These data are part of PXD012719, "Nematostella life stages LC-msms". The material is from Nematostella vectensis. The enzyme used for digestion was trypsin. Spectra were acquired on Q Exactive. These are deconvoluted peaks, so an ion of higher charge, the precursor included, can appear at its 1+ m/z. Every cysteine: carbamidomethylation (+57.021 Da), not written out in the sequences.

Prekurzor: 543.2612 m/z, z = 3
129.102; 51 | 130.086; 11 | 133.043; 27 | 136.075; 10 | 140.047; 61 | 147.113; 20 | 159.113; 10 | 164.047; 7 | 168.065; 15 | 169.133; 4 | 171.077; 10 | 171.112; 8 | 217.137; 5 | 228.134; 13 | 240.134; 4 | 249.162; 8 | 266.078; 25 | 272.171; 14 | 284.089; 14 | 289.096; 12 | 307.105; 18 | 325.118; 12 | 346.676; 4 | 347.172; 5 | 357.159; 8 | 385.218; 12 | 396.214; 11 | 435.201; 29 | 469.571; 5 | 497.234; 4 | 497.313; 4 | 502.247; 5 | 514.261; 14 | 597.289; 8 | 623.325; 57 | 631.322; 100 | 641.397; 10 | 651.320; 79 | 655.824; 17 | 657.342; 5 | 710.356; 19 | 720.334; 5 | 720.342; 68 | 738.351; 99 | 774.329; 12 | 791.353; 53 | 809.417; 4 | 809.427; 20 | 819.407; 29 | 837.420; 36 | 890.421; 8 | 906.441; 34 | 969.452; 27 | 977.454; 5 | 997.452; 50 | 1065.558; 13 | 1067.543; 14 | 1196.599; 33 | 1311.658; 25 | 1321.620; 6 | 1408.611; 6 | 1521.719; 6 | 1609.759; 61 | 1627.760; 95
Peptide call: IRDEHSVCPVCQK (near certain, 99%)
Mods: only the fixed ones; Molecular formula: C66H110N22O22S2; Precursor mass error: +0.7 ppm; Bonds covered: 8 of 12; Source protein: RING-type domain-containing protein (NEMVEDRAFT_v1g133645, A7SV59); Position in protein: 47-59; Organism: Nematostella vectensis; Measured neutral mass: 1626.762 Da; Order not shown by the fragments: I1-D3, P9-V10, C11-Q12
Peaks accounted for: y1 (147.113), y3 (435.201), y5 (631.322), y6 (791.353), y7 (890.421), y8 (977.454), b3 (385.218), b4 (514.261), b5 (651.320), b6 (738.351), b7 (837.420), b8 (997.452), b10++ (597.289), y1-H2O (129.102), y1-NH3 (130.086), y6-NH3 (774.329), b4-NH3 (497.234), b6-H2O (720.342), b7-H2O (819.407), a5 (623.325), a6 (710.356), a7 (809.427), a8 (969.452), precursor (1627.760), int CQ (289.096), int VCP (357.159), imm. C(cam) (133.043)